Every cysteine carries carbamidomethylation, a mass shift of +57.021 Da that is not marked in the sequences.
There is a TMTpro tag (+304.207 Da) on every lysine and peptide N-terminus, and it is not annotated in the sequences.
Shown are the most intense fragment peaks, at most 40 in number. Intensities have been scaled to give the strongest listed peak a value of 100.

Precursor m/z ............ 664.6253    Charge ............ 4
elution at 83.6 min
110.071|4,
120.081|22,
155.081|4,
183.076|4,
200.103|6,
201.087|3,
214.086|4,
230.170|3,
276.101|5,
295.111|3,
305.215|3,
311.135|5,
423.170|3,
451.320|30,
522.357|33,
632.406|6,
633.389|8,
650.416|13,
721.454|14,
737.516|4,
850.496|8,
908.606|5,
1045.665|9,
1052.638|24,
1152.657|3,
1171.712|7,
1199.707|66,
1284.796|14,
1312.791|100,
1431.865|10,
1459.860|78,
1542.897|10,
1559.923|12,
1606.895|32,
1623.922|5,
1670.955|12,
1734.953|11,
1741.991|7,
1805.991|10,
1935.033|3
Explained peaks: 120.081 imm. F | 183.076 int. AE-H2O | 200.103 int. QA | 201.087 int. AE | 276.101 int. M(ox)Q | 295.111 int. FM(ox) | 305.215 tag ion | 423.170 int. FM(ox)Q | 451.320 y1 | 522.357 y2 | 632.406 y3-H2O | 633.389 y3-NH3 | 650.416 y3 | 721.454 y4 | 737.516 b1 | 850.496 y5 | 1052.638 b3 | 1171.712 a4 | 1199.707 b4 | 1284.796 a5 | 1312.791 b5 | 1431.865 a6 | 1459.860 b6 | 1542.897 b7-CH4SO | 1606.895 b7 | 1670.955 b8-CH4SO | 1734.953 b8 | 1741.991 b9-CH4SO | 1805.991 b9 | 1935.033 b10
Best hit: KWEFIFM(ox)QAEAQAK 0.99
Modified residues: oxidation on M7
Chemical formula: C105[13C]21H194N22[15N]6O31S
Calculated monoisotopic mass: 2654.4712 Da
Error: +0.3 ppm
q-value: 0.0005
Species: Rattus norvegicus
Observed mass: 2654.472 Da

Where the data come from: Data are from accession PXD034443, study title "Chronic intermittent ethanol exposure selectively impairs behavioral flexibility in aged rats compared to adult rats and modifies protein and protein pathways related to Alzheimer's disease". organism=Rattus norvegicus. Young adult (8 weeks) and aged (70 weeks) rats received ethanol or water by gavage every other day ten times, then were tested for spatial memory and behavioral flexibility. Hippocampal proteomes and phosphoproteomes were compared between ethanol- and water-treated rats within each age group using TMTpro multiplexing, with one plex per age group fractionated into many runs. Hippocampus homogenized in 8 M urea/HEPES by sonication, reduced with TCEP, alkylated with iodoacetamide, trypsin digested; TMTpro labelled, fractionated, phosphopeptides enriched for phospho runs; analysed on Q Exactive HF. Experimental condition: material: hippocampus; time: aged (70 weeks old at start); tmt mix: ethanol gavage and water gavage rats; fraction: 5. Protease for the digest: trypsin. The mass spectrometer was Q Exactive HF.